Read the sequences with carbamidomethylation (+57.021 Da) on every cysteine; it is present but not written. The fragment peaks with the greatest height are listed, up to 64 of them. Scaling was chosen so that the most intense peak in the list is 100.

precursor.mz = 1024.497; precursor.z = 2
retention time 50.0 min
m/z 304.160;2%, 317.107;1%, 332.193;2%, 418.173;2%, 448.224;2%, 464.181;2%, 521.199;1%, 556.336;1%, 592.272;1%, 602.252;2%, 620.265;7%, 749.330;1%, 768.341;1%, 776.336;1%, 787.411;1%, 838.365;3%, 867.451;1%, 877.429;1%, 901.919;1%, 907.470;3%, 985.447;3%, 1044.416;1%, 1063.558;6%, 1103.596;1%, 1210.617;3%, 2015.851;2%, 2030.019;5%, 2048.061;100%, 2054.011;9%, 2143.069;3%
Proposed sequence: GSGDFGVFAFGVYNGQIANK, probability 0.90
Share of listed intensity explained: 21% | Precursor neutral mass: 2046.979 Da | Order taken from the database: G1-D4, F8-A9, G11-V12, Y13-I17, A18-K20
Ion assignments:
- y3, 332.19
- y8, 907.47
- y10, 1063.56
- y11, 1210.62
- b4, 317.11
- b5, 464.18
- b6, 521.20
- b7, 620.27
- b9, 838.37
- b10, 985.45
- b7-H2O, 602.25
- b8-H2O, 749.33
- a7, 592.27

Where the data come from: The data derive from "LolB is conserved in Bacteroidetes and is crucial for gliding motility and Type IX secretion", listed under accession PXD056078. The biological source of the sample is Flavobacterium johnsoniae. The digestion used trypsin. Data acquired on timsTOF Pro.